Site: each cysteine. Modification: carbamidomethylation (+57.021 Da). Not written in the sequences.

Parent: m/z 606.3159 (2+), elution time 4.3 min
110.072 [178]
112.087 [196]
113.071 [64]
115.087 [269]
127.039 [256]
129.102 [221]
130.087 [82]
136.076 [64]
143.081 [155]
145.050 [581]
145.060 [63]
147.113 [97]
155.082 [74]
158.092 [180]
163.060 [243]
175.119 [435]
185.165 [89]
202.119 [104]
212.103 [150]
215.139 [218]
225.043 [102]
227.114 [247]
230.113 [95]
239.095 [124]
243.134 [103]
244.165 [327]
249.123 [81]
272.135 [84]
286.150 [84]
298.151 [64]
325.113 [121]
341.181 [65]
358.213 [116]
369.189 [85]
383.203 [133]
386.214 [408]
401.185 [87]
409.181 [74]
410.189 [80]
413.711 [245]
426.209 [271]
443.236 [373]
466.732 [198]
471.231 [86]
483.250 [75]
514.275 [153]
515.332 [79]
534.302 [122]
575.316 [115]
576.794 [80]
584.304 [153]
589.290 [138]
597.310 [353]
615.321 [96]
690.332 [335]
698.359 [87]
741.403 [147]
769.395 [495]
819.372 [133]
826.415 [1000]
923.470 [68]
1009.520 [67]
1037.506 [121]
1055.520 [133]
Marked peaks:
y9	826.415
b8	769.395
y1	175.119
b4	386.214
y5	443.236
b6	597.310
y5-NH3	426.209
a2	115.087
y9²⁺	413.711
imm R-NH3	112.087
y1-NH3	158.092
b2	143.081
y6	514.275
b3-H2O	212.103
a8	741.403
b12	1037.506
a3	202.119
y7	615.321
b3	230.113
b7	698.359
b4-NH3	369.189
y3-NH3	272.135
y10-NH3²⁺	483.250
PG internal	155.082
b10	923.470
a12	1009.520
First choice: AASRPNTAPGGGR, probability 99%
Modified residues: none
Formula: C48H82N20O17
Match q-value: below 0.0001
Organism: Chlamydomonas reinhardtii
Neutral mass: 1210.617 Da

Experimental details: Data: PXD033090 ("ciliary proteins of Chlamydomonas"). The sample was taken from Chlamydomonas reinhardtii. Sample details: strain: 21gr (CC-1690, mt+); genotype: wild type; material: cilia. The digesting enzyme was trypsin. Mass spectrometer Q Exactive HF, fragmentation HCD.